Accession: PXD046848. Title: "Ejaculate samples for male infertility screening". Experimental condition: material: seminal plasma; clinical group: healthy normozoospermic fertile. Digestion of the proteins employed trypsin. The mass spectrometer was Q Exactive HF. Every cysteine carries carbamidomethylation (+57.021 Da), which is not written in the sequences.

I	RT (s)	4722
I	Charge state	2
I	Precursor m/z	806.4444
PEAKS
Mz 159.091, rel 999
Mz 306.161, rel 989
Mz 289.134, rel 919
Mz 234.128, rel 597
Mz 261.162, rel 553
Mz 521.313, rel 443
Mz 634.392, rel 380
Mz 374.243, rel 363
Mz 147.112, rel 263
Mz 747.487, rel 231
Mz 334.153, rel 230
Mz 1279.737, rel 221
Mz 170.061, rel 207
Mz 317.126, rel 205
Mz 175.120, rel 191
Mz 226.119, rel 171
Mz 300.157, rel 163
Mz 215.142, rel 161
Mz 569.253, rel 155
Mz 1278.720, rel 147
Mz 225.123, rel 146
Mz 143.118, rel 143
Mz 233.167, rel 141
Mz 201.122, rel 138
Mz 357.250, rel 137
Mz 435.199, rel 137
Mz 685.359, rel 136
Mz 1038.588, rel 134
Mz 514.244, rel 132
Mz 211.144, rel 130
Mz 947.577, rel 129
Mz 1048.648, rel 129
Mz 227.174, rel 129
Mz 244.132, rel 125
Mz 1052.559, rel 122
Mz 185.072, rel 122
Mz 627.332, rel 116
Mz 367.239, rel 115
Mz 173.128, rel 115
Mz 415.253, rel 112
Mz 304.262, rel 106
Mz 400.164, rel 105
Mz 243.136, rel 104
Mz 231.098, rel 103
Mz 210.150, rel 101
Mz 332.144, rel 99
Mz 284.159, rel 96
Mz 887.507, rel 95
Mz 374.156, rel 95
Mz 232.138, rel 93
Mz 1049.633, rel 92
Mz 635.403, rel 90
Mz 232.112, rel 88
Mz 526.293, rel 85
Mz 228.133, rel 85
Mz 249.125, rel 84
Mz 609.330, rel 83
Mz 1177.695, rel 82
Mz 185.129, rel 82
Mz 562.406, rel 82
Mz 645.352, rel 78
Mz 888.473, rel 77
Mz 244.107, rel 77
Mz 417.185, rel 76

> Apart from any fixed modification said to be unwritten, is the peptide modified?
Modifications to report: none.

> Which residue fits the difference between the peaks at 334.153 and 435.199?
Gap 101.046: threonine (T), residue mass 101.048.

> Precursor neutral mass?
It comes to 1610.874 Da, via (m/z − 1.00728) × 2.

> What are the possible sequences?
WFTETSIILFLNK
Chance of being right: 99%

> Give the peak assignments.
147.112,y1+
159.091,immonium W
244.132,y2-NH3+
306.161,a2+
332.144,internal-TET
334.153,b2+
374.243,y3+
415.253,internal-TSII
417.185,b3-H2O+
435.199,b3+
521.313,y4+
634.392,y5+
747.487,y6+
947.577,y8+
1048.648,y9+
1177.695,y10+
1278.720,y11+